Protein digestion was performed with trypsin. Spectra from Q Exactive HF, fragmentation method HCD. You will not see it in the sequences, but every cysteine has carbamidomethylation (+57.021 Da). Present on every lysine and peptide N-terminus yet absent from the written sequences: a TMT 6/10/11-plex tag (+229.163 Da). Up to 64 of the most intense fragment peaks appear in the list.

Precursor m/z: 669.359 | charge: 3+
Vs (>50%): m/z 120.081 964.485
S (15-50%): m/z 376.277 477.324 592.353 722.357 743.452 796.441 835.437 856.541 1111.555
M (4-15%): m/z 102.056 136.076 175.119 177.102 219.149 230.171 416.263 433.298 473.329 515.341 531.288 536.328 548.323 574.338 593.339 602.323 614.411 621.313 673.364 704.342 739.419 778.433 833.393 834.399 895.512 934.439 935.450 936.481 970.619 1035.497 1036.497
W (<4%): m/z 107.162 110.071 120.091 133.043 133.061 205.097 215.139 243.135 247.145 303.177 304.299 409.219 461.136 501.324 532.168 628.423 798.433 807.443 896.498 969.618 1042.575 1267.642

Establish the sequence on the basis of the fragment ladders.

Precursor: m/z 669.359; charge: 3+; neutral mass: 2005.055 Da.

y series, C-terminal end first, starting from the mass of water plus a proton (19.018):
y1 376.277: +357.259 = K(+229.16)
y2 477.324: +101.047 = T
y3 592.353: +115.029 = D
y4 739.419: +147.066 = F
y5 796.441: +57.022 = G
y6 895.512: +99.071 = V
y7 1042.575: +147.063 = F
Difference between MH+ and the last y ion: 963.49 = an unread stretch

b ladder from the N-terminus, baseline proton = 1.007:
b(n) 621.313: +620.306 = an unread stretch
b(n) 722.357: +101.044 = T
b(n) 835.437: +113.080 = L/I
b(n) 964.485: +129.048 = E
b(n) 1111.555: +147.070 = F
b(n) 1267.642: +156.087 = a gap that may be R, or G + V (this step gives no order)

Reading, N- to C-terminus: <620.306>TLEFVGFDTK (unresolved stretches are given as masses). L is written for L/I.

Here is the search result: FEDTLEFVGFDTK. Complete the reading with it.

620.306: [TMT6plex]-FED, 620.301 by calculation
The whole peptide comes to 2005.045 Da, against 2005.055 measured.

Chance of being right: 99%
Peak identities: 102.056: imm(E); 120.081: imm(F); 177.102: int GF-CO; 205.097: int GF; 215.139: int TL; 219.149: int FV-CO; 230.171: cleaved tag; 243.135: int LE; 247.145: int FV; 376.277: y1; 477.324: y2; 574.338: y3-H2O; 592.353: y3; 621.313: b3; 704.342: b4-H2O; 722.357: b4; 739.419: y4; 778.433: y5-H2O; 796.441: y5; 807.443: a5; 835.437: b5; 895.512: y6; 964.485: b6; 1042.575: y7; 1111.555: b7; 1267.642: b9
Likely co-fragmented peptide: LTAIDILTTCAADIQR [z=3] - 175.119: y1; 303.177: y2; 416.263: y3; 515.341: b3; 531.288: y4; 602.323: y5; 628.423: b4; 673.364: y6; 743.452: b5; 833.393: y7; 856.541: b6; 934.439: y8; 969.618: b7; 1035.497: y9